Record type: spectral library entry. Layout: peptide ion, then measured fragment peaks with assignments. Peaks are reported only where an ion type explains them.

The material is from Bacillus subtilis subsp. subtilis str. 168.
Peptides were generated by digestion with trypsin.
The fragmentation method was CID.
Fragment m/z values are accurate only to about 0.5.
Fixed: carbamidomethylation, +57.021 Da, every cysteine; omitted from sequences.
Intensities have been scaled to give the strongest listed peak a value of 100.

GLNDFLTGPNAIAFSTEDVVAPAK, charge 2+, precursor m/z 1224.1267
386.2	10	y4
660.5	8	b6
761.5	10	b7
818.5	9	b8
1016.7	34	y10
1024.6	9	y20++
1082.4	10	y21++
1100.8	8	b11
1163.7	44	y11
1195.9	19	y23++
1234.8	26	y12
1284.8	9	b13
1347.8	27	y13
1418.9	15	y14
1431.8	11	b14
1630.0	83	y16
1630.8	9	y16 isotope
1687.0	100	y17
1788.1	81	y18
1789.0	9	y18 isotope
1901.1	12	y19
Confidence in the match: 99%